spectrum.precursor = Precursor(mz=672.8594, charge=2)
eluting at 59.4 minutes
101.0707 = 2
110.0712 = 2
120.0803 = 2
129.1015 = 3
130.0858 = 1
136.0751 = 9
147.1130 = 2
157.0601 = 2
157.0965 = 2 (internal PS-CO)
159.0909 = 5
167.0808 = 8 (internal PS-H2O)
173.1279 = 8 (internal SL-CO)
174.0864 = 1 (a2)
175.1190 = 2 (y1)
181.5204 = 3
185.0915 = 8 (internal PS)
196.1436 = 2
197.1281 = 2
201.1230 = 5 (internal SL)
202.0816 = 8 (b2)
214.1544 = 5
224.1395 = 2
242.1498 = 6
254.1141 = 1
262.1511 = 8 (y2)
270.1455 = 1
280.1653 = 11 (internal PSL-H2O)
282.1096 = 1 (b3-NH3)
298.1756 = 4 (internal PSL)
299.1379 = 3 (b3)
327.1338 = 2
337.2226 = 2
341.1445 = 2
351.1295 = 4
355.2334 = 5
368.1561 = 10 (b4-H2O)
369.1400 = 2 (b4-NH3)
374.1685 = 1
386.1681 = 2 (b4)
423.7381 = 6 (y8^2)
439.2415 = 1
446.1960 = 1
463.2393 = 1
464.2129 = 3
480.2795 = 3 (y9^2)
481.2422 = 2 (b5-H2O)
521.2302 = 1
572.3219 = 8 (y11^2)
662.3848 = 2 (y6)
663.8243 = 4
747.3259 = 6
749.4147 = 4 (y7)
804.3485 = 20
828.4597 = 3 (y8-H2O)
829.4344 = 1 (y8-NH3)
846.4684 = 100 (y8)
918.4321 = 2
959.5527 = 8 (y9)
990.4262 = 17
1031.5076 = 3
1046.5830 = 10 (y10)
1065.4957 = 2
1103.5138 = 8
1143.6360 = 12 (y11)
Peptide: SNPSLPSSSLLSR 0.99
Chemical formula: C56H97N17O21
Monoisotopic mass: 1343.7045 Da
Intensity explained: 64%
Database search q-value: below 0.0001
Source protein: Transmembrane protein (TGME49_272390, S8G9X7)
Organism: Toxoplasma gondii
Stretches of unproven order: S1-N2, S8-L11

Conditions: Biological source: Toxoplasma gondii ME49. Sample details: strain: ME49; extract: in-gel tryptic digest. Protease for the digest: trypsin. Instrument: Orbitrap Eclipse.